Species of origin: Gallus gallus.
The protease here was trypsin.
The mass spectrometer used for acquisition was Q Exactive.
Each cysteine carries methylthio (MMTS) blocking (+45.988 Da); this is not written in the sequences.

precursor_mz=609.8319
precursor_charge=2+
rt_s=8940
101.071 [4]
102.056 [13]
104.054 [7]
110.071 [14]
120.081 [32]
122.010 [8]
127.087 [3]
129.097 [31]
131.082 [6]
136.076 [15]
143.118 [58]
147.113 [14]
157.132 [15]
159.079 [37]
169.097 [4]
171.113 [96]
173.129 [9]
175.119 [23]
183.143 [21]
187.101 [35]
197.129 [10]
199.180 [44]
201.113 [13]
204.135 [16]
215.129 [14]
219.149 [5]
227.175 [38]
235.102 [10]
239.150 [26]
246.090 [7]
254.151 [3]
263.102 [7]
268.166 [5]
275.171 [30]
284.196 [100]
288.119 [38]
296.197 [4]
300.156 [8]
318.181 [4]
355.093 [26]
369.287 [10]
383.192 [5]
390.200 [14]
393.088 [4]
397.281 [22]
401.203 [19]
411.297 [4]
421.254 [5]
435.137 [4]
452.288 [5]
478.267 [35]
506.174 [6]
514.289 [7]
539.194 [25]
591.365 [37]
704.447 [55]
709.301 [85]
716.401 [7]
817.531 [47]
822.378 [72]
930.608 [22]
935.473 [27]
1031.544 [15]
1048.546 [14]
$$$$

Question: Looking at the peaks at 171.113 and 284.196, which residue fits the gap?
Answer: Observed difference: 113.083. Matching residue: leucine or isoleucine (L/I). Residue mass: 113.084.

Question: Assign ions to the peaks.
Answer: y1 +K 147.113, y2 +G 204.135, y3 +A 275.171, y4 +D 390.200, y5 +C 539.194, y7 +GL 709.301, y8 +L 822.378, y9 +L 935.473, y10 +L 1048.546, b2 +AV 171.113, b3 +L 284.196, b4 +L 397.281, a2 143.118, a4 369.287, LL-28 internal 199.180, LL internal 227.175, CDAG internal 393.088, GLCD internal 435.137

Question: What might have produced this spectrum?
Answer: AVLLLGLCDAGK
Probability: 0.99
Next best: n/a

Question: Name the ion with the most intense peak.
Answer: The ion b3 gives the peak at m/z 284.196; it corresponds to the first 3 residues (AVL), charge 1+.

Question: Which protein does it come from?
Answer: Signal recognition particle receptor subunit beta (RCJMB04_19k4, Q5ZJA5), residues 52 to 63; the same sequence is also encoded elsewhere (other genes: 1).